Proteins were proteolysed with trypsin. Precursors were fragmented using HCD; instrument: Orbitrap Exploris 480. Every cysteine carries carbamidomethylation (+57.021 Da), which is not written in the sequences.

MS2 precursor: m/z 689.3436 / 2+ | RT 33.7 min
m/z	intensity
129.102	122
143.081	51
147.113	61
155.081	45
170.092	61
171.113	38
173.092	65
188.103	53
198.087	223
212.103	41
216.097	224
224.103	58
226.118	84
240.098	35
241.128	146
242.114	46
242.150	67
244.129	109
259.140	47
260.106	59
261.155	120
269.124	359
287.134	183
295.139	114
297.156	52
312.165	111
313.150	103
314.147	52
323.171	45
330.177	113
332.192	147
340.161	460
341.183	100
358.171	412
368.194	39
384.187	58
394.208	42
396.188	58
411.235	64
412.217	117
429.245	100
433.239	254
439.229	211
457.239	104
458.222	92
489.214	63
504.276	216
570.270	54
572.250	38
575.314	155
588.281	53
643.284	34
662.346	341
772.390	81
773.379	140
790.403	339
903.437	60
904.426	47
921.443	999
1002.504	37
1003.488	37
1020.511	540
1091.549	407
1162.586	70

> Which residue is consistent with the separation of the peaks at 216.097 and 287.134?
A residue mass of 71.037, that of alanine (A), matches the observed gap of 71.037.

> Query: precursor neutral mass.
The value is 1376.673 Da, the product of (m/z − 1.00728) and 2.

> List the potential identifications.
GGTAAVMQSAATANK
Certainty: firm, 99%

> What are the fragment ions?
129.102  y1-18
143.081  int AA
147.113  y1
155.081  int TA-18
171.113  int AV
173.092  int TA
188.103  a3
198.087  b3-18
216.097  b3
242.150  int AAV
244.129  y2-17
259.140  a4
260.106  int MQ
261.155  y2
269.124  b4-18
287.134  b4
330.177  a5
332.192  y3
340.161  b5-18
358.171  b5
429.245  a6
433.239  y4
439.229  b6-18
457.239  b6
504.276  y5
570.270  b7-18
575.314  y6
588.281  b7
662.346  y7
772.390  y8-18
773.379  y8-17
790.403  y8
903.437  y9-18
921.443  y9
1002.504  y10-18
1003.488  y10-17
1020.511  y10
1091.549  y11
1162.586  y12

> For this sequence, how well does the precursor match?
Calc. m/z 689.3432, error +0.6 ppm.

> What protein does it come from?
BnaC05g29980D protein (BnaC05g29980D, A0A078HIJ9, Brassica napus), residues 53 to 67 (shared; other genes: 4).